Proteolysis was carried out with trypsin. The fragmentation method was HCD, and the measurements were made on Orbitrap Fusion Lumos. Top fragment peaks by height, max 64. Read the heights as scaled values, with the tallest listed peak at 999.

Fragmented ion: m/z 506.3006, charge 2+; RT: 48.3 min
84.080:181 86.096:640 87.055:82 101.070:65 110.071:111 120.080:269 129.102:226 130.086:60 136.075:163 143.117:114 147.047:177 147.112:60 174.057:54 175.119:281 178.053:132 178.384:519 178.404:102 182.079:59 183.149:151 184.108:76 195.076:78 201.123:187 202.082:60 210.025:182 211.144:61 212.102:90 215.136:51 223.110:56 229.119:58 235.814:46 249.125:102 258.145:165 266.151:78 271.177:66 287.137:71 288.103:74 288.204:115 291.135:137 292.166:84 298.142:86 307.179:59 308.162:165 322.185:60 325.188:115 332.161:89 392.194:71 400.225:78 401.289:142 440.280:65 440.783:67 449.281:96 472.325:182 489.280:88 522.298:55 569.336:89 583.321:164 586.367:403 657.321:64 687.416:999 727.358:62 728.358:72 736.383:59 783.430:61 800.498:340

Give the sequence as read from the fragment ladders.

The precursor appears at m/z 506.3006 with charge 2+; its neutral mass is 1010.587 Da.

In the y series, reading runs from the C-terminus and begins at water plus a proton (19.018):
y1 175.119: +156.101 = R
y2 288.204: +113.085 = L/I
y3 401.289: +113.085 = L/I
y4 472.325: +71.036 = A
y5 586.367: +114.042 = N
y6 687.416: +101.049 = T
y7 800.498: +113.082 = L/I
Delta mass, final y ion to intact peptide (MH+): 211.10 = perhaps N + P (order unknown)

Here is the b series, read from the N-terminus and starting from a proton (1.007):
b2 212.102: +211.095 = perhaps N + P (order unknown)
b3 325.188: +113.086 = L/I

Together the steps give {211.095}LTNALLR, with each open stretch written as its mass. Leu and Ile weigh the same, so both are written L.

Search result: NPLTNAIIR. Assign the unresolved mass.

NP accounts for the 211.095 gap (calc. 211.096).
Its calculated mass is 1010.587 Da, and the precursor gives 1010.587.

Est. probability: 0.99
Peak annotations: Imm-L/I = 86.096, a1 = 87.055, y1 = 175.119, internal PL-CO = 183.149, a2 = 184.108, b2-NH3 = 195.076, internal PL = 211.144, b2 = 212.102, y2-NH3 = 271.177, internal TNA = 287.137, y2 = 288.204, b3-H2O = 307.179, b3-NH3 = 308.162, b3 = 325.188, y3 = 401.289, y8-H2O^2 = 440.280, y8-H2O^2 M+1 = 440.783, y8^2 = 449.281, y4 = 472.325, y5-NH3 = 569.336, y5 = 586.367, y6 = 687.416, y7 = 800.498